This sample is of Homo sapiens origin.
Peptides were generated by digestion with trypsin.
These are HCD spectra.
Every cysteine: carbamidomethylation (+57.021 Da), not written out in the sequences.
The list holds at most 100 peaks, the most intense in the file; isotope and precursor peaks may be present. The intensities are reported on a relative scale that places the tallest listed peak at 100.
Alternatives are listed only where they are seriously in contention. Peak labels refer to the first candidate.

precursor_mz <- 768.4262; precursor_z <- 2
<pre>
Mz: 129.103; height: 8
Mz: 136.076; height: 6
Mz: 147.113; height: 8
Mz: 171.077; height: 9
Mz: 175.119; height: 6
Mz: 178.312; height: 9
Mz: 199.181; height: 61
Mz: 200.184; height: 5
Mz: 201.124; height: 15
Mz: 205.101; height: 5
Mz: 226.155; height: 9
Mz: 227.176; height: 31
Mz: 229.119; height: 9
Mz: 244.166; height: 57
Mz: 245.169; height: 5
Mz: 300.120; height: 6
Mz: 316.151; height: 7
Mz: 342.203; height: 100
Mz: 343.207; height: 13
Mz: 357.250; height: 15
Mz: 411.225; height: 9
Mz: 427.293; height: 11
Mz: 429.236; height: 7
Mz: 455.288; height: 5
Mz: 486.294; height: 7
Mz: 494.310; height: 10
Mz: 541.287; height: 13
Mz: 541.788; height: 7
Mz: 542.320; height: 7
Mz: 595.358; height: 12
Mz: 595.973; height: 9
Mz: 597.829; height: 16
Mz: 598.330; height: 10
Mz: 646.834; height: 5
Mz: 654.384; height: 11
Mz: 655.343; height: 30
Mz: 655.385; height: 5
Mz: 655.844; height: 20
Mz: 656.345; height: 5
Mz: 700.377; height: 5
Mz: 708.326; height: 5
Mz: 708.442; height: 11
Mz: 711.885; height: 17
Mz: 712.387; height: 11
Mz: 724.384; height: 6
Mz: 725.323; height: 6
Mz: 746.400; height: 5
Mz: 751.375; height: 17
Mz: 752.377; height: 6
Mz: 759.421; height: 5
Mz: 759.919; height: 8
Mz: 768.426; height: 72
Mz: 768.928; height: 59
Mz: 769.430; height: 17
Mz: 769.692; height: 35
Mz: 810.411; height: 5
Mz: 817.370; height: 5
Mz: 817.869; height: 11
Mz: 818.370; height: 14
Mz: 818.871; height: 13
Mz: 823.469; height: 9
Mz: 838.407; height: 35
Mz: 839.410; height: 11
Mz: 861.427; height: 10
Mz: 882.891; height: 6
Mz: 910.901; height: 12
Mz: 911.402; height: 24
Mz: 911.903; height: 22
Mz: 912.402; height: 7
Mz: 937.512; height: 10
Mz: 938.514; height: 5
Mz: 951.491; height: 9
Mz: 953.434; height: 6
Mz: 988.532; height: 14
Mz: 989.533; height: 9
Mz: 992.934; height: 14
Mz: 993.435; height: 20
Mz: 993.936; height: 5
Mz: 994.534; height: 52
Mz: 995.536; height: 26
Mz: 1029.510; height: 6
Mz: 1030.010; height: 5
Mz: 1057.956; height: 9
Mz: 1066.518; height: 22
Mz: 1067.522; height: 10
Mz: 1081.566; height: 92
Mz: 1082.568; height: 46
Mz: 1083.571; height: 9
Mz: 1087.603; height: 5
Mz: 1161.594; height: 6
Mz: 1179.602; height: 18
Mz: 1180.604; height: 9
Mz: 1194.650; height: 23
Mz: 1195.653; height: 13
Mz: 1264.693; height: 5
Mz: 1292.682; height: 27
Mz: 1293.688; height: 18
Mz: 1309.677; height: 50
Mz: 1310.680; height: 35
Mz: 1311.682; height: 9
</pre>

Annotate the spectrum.
129.10: y1-H2O; 147.11: y1; 199.18: a2; 200.18: a2 13C; 201.12: internal LS; 226.16: y2-H2O; 227.18: b2; 229.12: internal LD; 244.17: y2; 245.17: y2 13C; 316.15: internal DLS; 342.20: b3; 343.21: b3 13C; 357.25: y3; 427.29: a4; 429.24: internal LDLS; 455.29: b4; 494.31: y4; 541.29: y10^2+; 541.79: y10^2+ 13C; 542.32: b5; 595.36: y5; 597.83: y11^2+; 598.33: y11^2+ 13C; 646.83: y12-NH3^2+; 655.34: y12^2+; 655.84: y12^2+ 13C; 656.35: y12^2+ 13C2; 708.44: y6; 711.89: y13^2+; 712.39: y13^2+ 13C; 759.42: precursor-H2O^2+; 759.92: precursor-NH3^2+; 768.43: precursor^2+; 768.93: precursor^2+ 13C; 769.43: precursor^2+ 13C2; 823.47: y7; 937.51: y8; 938.51: y8 13C; 994.53: y9; 995.54: y9 13C; 1081.57: y10; 1082.57: y10 13C; 1083.57: y10 13C2; 1161.59: b11-H2O; 1179.60: b11; 1180.60: b11 13C; 1194.65: y11; 1195.65: y11 13C; 1264.69: a12; 1292.68: b12; 1293.69: b12 13C; 1309.68: y12; 1310.68: y12 13C; 1311.68: y12 13C2

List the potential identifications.
LLDLSGNN[Deamidated]LTHLPK
Match confidence: 98%
Other candidates: nothing close

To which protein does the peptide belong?
Platelet glycoprotein V (GP5, P40197), residues 174 to 187.